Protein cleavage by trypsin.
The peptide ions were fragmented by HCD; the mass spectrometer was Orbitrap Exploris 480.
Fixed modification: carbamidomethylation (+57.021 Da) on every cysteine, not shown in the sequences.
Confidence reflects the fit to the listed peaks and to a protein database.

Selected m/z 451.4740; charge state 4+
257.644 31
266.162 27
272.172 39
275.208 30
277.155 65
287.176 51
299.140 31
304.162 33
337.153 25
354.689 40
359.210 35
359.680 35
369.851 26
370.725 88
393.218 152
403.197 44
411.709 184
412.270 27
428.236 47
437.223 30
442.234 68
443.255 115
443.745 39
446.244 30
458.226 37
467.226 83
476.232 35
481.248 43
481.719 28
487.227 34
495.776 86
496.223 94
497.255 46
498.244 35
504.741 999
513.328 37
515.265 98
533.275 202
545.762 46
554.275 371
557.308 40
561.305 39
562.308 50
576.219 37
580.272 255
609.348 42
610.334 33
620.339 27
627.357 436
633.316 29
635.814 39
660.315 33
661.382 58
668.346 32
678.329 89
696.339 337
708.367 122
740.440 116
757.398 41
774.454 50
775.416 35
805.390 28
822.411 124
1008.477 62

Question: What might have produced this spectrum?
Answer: KMVSSYVGENKEFER
P(correct): 0.99

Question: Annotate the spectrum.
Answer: {"304.162": "y2", "580.272": "y4", "708.367": "y5", "354.689": "y5 2+", "822.411": "y6", "411.709": "y6 2+", "476.232": "y7 2+", "1008.477": "y8", "504.741": "y8 2+", "554.275": "y9 2+", "369.851": "y9 3+", "359.210": "b3", "446.244": "b4", "533.275": "b5", "696.339": "b6", "805.390": "y6-NH3", "403.197": "y6-NH3 2+", "467.226": "y7-H2O 2+", "496.223": "y8-NH3 2+", "545.762": "y9-NH3 2+", "428.236": "b4-H2O", "515.265": "b5-H2O", "678.329": "b6-H2O", "668.346": "a6"}

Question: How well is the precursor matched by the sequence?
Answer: Calc. m/z 451.4740, error 0.0 ppm.

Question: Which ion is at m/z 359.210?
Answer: Assignment for m/z 359.210: b3, i.e. the first 3 residues (KMV), charge 1+.

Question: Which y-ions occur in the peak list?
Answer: y2, y4, y5, y6, y7, y8 and y9.